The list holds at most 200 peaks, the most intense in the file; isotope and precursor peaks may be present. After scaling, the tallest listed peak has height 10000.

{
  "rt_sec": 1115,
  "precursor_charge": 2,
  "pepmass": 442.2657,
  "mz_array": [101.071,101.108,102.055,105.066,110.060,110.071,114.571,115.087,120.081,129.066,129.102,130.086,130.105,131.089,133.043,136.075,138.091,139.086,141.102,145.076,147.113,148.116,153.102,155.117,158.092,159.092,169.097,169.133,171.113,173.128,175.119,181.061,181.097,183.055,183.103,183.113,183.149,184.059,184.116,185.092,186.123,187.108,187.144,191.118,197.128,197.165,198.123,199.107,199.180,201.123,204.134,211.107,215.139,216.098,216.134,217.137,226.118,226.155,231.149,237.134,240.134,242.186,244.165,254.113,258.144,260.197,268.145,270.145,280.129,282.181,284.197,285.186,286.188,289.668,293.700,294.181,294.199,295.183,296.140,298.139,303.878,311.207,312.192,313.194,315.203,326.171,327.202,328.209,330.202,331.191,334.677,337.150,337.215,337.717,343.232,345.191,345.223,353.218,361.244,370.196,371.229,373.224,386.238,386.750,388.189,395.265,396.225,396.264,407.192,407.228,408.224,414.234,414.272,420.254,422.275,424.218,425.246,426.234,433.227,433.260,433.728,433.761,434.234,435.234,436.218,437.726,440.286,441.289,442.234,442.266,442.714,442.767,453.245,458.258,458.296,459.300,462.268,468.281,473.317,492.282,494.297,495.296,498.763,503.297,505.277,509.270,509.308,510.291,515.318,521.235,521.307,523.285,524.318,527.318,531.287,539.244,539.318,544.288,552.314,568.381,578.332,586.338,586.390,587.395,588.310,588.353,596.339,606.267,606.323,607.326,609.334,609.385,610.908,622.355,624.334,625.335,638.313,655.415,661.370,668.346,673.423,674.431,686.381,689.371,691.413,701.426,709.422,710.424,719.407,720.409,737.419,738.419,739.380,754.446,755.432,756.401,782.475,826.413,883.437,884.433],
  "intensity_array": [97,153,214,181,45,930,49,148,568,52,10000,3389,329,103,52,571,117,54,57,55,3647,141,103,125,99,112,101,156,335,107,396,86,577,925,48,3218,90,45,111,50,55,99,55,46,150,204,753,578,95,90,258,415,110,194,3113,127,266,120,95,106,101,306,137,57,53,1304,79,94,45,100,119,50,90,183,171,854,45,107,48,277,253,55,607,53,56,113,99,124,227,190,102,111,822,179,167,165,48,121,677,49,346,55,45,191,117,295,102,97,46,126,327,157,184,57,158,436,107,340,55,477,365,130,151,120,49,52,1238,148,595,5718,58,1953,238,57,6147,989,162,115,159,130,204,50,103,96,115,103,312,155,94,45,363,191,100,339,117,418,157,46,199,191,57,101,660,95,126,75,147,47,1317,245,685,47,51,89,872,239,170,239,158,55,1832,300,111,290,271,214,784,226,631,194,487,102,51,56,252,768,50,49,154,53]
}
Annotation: 147.113 -> y(1), 458.296 -> y(4), 755.432 -> y(7), 226.155 -> b(2), 426.234 -> b(4), 539.318 -> b(5), 737.419 -> b(7), 129.102 -> y(1)-H2O, 130.086 -> y(1)-NH3, 440.286 -> y(4)-H2O, 408.224 -> b(4)-H2O, 521.307 -> b(5)-H2O, 719.407 -> b(7)-H2O, 101.108 -> a(1), 327.202 -> a(3), 709.422 -> a(7), 433.260 -> parent-H2O++, 280.129 -> internal PEA-H2O, 282.181 -> internal ALP, 294.181 -> internal LPT-H2O, 298.139 -> internal PEA, 312.192 -> internal LPT, 102.055 -> imm(E), 130.105 -> y(1)-H2O M+1, 131.089 -> y(1)-NH3 M+1, 148.116 -> y(1) M+1, 295.183 -> internal LPT-H2O M+1, 313.194 -> internal LPT M+1, 433.761 -> parent-H2O++ M+1, 441.289 -> y(4)-H2O M+1, 459.300 -> y(4) M+1, 710.424 -> a(7) M+1, 720.409 -> b(7)-H2O M+1, 738.419 -> b(7) M+1
Possible peptides:
#1 KPEALPTK | 0.55
#2 TPQPVTIK | 0.10
#3 other | 0.35
The fragments do not clearly separate these candidates.
Neutral mass: 882.517 Da
Probably mixed in: SQLLGSAHEVQR/3 at m/z 442.24, with 175.119 -> y(1), 216.098 -> b(2), 442.266 -> b(4), 531.287 -> y(4), 668.346 -> y(5), 739.380 -> y(6), 826.413 -> y(7), 883.437 -> y(8)

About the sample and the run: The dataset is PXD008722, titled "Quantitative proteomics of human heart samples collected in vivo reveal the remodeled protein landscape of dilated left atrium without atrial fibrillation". Organism: Homo sapiens. Recorded for this sample: material: right atrium biopsy; clinical group: mitral valve regurgitation; fraction: 3. The proteins had been digested by trypsin. Precursors were fragmented using HCD; instrument: Q Exactive.